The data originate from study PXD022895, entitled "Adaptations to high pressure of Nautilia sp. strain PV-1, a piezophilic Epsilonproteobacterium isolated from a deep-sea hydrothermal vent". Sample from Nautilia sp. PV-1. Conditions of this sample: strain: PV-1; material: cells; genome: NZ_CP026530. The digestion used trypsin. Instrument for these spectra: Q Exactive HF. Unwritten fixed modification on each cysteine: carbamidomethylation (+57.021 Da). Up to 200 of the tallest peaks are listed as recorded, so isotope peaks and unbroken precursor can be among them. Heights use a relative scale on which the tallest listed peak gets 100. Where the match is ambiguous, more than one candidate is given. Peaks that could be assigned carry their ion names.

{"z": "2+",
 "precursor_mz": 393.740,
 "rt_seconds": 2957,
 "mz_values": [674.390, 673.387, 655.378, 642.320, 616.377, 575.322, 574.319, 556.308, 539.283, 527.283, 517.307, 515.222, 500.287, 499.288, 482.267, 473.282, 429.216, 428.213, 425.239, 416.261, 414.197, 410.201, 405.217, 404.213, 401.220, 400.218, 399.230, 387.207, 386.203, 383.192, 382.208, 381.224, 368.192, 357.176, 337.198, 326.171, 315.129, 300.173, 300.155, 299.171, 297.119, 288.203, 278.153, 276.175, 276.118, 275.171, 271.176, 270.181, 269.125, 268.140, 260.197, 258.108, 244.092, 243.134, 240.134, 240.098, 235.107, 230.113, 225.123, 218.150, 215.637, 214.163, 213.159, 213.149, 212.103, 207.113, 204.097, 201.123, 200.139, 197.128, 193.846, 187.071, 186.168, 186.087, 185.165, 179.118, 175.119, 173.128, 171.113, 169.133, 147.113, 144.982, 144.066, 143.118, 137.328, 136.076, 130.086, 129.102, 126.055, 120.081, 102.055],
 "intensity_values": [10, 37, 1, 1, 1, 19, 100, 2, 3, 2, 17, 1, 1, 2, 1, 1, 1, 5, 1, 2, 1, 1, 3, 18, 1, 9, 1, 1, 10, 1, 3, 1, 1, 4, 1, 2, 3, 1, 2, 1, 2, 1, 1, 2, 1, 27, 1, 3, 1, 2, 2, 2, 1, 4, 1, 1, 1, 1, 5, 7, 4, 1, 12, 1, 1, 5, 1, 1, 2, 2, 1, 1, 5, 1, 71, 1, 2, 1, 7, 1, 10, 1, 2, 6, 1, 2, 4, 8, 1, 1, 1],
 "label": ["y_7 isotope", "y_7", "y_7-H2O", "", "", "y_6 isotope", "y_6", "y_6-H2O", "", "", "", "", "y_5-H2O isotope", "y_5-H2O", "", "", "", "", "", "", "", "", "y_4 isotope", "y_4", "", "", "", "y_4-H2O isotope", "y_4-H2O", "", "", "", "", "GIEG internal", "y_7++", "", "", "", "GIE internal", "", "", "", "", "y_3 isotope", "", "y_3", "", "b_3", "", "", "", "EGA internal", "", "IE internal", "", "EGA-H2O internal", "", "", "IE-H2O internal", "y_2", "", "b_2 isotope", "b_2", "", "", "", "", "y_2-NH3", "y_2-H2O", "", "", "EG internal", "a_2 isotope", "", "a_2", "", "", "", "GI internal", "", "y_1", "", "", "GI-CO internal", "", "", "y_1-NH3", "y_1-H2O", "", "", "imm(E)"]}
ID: IVGIEGAK (99%)
Modifications: none | Formula: C35H63N9O11 | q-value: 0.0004 | Neutral mass: 785.465 Da | Order not shown by the fragments: none